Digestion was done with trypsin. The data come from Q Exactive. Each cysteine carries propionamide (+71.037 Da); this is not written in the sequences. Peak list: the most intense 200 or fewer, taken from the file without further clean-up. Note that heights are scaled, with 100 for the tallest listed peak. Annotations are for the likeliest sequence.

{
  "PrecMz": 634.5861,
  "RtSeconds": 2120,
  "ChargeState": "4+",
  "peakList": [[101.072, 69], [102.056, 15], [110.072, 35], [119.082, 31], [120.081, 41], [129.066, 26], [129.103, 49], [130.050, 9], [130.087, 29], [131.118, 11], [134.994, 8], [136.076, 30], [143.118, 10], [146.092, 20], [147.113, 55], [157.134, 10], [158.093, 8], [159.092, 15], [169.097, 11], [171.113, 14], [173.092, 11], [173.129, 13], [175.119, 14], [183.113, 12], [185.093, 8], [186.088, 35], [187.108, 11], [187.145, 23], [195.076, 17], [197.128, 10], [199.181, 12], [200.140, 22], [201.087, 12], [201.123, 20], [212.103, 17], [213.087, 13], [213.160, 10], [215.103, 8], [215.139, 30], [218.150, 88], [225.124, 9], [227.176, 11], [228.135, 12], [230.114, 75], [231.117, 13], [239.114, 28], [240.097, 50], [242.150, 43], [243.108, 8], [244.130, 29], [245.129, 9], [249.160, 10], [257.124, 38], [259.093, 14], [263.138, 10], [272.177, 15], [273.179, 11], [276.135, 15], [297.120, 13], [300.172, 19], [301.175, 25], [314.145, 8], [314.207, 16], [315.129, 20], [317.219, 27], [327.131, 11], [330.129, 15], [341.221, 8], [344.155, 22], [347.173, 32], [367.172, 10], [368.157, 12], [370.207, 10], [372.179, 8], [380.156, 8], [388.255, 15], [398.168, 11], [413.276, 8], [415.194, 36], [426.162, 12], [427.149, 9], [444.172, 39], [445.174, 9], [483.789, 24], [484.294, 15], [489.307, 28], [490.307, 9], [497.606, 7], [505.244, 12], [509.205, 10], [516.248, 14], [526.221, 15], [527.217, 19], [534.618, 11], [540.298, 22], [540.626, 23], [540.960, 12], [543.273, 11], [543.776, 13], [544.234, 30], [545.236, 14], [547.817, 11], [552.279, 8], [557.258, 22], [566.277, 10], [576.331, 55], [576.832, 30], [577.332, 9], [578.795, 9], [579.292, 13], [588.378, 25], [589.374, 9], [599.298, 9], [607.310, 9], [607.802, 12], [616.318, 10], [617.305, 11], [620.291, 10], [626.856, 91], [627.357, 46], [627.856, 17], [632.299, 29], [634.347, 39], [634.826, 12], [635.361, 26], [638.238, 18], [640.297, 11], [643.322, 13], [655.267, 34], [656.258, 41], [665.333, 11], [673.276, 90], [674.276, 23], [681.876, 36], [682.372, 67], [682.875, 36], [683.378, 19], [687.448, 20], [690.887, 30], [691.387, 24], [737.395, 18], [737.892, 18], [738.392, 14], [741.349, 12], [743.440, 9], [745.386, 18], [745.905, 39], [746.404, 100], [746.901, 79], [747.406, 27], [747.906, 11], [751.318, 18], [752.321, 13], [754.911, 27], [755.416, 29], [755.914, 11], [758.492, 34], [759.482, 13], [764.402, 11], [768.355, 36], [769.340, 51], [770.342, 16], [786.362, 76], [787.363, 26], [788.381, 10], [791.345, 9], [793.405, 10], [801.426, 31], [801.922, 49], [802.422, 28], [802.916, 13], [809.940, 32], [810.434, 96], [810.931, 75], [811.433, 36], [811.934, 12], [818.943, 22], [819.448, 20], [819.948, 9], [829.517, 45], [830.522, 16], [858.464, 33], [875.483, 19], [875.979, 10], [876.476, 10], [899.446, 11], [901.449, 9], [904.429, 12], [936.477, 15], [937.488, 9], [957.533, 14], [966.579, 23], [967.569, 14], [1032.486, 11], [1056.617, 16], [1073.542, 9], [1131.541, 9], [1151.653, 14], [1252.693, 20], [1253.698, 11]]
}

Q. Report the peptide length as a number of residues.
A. It has 25 residues.

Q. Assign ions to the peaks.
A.
147.113	y1
218.150	y2
317.219	y3
388.255	y4
489.307	y5
588.378	y6
687.448	y7
829.517	y9
966.579	y10
483.789	y10 2+
547.817	y12 2+
1151.653	y13
576.331	y13 2+
1252.693	y14
626.856	y14 2+
690.887	y15 2+
754.911	y16 2+
818.943	y17 2+
875.483	y18 2+
230.114	b2
344.155	b3
415.194	b4
544.234	b5
673.276	b6
786.362	b7
899.446	b8
129.103	y1-H2O
130.087	y1-NH3
200.140	y2-H2O
201.123	y2-NH3
681.876	y15-H2O 2+
682.372	y15-NH3 2+
745.905	y16-H2O 2+
746.404	y16-NH3 2+
809.940	y17-H2O 2+
810.434	y17-NH3 2+
212.103	b2-H2O
213.087	b2-NH3
327.131	b3-NH3
398.168	b4-NH3
526.221	b5-H2O
527.217	b5-NH3
655.267	b6-H2O
656.258	b6-NH3
768.355	b7-H2O
769.340	b7-NH3
129.066	int GA
143.118	int AV-CO
158.093	int NA-CO
171.113	int AV
173.092	int TA
186.088	int NA
199.181	int II-CO
201.087	int AE
227.176	int II
242.150	int IQ
243.108	int QN
257.124	int QQ
259.093	int EE
297.120	int NAE-H2O
314.145	int QNA
315.129	int NAE
330.129	int AEE
341.221	int AAVV
370.207	int IQQ
372.179	int EEI
444.172	int NAEE
101.072	imm Q
102.056	imm E
110.072	imm H
231.117	b2 isotope
445.174	int NAEE isotope
484.294	y10 2+ isotope
490.307	y5 isotope
545.236	b5 isotope
576.832	y13 2+ isotope
577.332	y13 2+ 2nd isotope
627.357	y14 2+ isotope
627.856	y14 2+ 2nd isotope
674.276	b6 isotope
682.875	y15-NH3 2+ isotope
683.378	y15-NH3 2+ 2nd isotope
691.387	y15 2+ isotope
746.901	y16-NH3 2+ isotope
747.406	y16-NH3 2+ 2nd isotope
747.906	y16-NH3 2+ 3rd isotope
755.416	y16 2+ isotope
755.914	y16 2+ 2nd isotope
770.342	b7-NH3 isotope
787.363	b7 isotope
810.931	y17-NH3 2+ isotope
811.433	y17-NH3 2+ 2nd isotope
811.934	y17-NH3 2+ 3rd isotope
819.448	y17 2+ isotope
819.948	y17 2+ 2nd isotope
830.522	y9 isotope
875.979	y18 2+ isotope
876.476	y18 2+ 2nd isotope
1253.698	y14 isotope

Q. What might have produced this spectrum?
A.
1. TQNAEEIIQQQTGGAHAAVVTAVAK 99%

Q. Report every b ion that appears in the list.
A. b2, b3, b4, b5, b6, b7 and b8.

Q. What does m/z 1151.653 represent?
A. Peak at m/z 1151.653, assigned y13: the last 13 residues (GGAHAAVVTAVAK), charge 1+.

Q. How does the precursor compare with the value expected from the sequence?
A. Using the theoretical m/z of 634.5845, one obtains an error of +2.5 ppm.